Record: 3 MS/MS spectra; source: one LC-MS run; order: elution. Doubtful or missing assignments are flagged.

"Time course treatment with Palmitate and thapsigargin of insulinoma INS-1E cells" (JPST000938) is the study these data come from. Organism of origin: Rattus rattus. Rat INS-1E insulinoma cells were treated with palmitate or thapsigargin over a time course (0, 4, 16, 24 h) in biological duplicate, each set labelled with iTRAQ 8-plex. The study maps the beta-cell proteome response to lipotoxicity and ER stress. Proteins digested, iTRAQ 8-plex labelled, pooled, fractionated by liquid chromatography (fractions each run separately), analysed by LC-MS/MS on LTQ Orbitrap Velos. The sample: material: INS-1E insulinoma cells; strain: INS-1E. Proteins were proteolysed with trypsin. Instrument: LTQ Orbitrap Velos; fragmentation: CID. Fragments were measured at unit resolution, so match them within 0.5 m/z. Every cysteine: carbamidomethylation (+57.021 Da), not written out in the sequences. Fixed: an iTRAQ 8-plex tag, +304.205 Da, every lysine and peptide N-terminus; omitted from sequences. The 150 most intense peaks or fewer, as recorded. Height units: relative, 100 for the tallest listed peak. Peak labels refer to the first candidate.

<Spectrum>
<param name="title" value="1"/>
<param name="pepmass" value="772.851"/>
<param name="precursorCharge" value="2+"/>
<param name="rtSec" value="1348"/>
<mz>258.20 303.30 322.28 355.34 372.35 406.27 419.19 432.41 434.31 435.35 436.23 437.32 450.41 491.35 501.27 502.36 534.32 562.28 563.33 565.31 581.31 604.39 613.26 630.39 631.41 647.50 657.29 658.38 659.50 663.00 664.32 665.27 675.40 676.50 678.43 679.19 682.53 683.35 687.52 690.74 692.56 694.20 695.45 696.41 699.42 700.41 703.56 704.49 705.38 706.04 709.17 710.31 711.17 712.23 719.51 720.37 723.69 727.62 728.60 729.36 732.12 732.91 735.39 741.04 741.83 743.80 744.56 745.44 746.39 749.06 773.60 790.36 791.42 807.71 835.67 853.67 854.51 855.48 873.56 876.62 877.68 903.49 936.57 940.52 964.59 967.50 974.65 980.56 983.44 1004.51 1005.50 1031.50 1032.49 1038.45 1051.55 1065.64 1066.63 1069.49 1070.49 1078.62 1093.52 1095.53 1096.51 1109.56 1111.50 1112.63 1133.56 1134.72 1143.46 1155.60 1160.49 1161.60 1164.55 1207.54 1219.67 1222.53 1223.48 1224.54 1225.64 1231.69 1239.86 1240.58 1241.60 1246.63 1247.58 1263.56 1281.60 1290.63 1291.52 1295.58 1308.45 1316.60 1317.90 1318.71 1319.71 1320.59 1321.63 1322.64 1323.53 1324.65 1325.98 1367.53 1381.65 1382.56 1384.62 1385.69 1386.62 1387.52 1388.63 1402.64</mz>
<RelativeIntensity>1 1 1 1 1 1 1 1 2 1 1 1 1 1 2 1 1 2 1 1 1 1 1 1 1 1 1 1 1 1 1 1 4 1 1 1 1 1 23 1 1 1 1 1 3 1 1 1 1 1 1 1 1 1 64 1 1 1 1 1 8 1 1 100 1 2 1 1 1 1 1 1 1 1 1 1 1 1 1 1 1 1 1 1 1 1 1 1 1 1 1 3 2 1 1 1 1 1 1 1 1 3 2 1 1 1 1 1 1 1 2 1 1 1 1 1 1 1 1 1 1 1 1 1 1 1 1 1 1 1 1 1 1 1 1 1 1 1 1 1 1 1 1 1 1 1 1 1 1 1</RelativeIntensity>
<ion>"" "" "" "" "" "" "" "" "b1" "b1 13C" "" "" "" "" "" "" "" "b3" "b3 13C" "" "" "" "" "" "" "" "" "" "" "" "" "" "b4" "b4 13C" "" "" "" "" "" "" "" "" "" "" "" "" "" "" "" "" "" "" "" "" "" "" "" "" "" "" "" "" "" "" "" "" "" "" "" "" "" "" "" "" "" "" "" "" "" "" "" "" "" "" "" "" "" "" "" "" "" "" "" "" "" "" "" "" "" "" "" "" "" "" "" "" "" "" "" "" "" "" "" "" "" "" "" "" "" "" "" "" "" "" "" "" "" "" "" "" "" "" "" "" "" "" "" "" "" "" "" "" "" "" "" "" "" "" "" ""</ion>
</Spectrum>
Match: EGALCEENM(+31.99)R (very low, 35%)

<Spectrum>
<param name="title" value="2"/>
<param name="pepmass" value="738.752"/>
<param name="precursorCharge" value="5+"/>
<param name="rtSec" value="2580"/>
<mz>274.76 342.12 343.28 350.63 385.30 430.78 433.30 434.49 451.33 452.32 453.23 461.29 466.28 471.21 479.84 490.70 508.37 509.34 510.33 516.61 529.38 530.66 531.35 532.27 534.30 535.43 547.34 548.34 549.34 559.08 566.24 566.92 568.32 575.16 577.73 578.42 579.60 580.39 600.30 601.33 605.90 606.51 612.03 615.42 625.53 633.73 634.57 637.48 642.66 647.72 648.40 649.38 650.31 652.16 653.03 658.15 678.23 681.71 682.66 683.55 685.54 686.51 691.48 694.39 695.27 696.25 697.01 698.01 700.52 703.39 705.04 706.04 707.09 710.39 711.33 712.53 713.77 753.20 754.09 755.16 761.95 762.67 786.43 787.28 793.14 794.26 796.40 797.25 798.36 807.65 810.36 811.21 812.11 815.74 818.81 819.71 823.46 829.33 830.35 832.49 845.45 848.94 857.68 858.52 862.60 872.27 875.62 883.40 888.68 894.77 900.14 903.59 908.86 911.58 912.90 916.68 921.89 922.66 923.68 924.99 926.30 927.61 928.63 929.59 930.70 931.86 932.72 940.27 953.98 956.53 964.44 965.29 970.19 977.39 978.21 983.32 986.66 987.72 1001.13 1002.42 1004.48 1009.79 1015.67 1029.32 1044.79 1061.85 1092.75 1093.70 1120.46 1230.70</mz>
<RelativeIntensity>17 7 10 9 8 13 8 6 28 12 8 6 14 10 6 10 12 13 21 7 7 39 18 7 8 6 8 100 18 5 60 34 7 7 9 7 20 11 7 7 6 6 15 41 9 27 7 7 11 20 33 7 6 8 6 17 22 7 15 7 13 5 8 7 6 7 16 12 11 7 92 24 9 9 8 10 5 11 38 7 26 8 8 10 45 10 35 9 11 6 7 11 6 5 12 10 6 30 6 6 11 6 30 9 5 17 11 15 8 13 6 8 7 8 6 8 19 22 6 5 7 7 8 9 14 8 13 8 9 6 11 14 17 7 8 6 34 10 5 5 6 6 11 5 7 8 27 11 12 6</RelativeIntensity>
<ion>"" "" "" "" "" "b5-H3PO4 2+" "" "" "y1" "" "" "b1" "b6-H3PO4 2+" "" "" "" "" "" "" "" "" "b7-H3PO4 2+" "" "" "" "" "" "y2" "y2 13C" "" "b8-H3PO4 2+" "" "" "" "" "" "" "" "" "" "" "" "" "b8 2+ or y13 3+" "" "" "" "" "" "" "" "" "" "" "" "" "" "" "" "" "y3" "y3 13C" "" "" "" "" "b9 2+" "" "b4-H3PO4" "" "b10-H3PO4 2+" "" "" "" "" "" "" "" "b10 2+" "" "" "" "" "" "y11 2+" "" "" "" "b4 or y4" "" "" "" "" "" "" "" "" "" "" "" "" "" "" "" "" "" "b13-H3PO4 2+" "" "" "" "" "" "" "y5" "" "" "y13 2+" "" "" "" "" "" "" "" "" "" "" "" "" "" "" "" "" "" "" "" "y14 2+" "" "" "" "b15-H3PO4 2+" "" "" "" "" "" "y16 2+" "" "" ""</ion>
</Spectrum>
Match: RAS(+79.97)VCAEAYNPDEEEDDAESRIIHPK (fairly high, 85%)
Elemental formula: C138[13C]14H242N43[15N]2O57PS | Calculated mass: 3688.7290 Da | Share of listed intensity explained: 33%

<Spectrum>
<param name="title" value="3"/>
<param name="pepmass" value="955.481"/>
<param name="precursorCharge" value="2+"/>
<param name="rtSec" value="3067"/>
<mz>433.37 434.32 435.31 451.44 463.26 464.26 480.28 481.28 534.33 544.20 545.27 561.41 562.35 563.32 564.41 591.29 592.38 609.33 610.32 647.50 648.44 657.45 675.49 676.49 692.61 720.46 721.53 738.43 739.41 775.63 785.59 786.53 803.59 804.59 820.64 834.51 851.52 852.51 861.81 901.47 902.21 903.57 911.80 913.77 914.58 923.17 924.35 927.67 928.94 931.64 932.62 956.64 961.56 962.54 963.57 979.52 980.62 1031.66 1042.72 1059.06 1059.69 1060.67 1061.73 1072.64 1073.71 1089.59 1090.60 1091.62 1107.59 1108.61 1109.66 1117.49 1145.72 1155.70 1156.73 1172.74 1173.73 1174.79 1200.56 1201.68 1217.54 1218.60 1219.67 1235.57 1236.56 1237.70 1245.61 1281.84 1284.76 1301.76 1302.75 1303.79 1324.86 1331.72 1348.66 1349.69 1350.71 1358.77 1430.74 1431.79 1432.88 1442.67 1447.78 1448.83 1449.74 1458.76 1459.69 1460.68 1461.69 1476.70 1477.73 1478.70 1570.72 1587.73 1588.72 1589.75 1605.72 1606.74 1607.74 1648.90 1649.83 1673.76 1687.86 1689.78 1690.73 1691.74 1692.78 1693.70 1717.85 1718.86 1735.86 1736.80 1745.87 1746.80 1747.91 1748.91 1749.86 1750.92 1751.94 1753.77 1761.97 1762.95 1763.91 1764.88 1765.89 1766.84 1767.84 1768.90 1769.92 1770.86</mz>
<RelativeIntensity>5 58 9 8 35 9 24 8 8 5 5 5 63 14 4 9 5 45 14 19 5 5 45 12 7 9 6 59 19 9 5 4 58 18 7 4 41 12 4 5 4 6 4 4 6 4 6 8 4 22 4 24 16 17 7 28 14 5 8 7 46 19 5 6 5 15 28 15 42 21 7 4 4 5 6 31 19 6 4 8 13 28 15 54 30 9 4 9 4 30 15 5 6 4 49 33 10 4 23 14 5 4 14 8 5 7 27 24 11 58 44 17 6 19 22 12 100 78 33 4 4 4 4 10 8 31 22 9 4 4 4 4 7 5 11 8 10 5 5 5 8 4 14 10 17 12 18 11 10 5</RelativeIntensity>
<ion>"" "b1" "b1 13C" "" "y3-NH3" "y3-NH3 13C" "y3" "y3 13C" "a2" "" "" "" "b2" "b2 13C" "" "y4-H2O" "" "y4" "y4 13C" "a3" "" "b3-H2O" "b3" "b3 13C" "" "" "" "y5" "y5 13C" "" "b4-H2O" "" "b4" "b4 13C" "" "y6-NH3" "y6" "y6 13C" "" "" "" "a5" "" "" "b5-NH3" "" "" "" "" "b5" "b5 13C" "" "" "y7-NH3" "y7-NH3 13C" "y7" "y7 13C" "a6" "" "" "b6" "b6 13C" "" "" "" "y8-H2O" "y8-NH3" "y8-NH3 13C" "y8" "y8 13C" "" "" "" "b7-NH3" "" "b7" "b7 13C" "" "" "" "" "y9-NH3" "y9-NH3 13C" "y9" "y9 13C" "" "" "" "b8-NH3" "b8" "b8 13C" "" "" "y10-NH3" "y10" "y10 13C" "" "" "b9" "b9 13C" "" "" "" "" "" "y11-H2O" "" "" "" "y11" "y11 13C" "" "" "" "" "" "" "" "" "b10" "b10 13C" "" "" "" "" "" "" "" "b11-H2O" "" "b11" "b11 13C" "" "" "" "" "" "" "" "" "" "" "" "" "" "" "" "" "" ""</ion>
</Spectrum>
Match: EQLQQQIEEW(+31.99)SR (fairly high, 85%)
Elemental formula: C74[13C]7H128N23[15N]O29 | Calculated mass: 1908.9484 Da | Share of listed intensity explained: 59%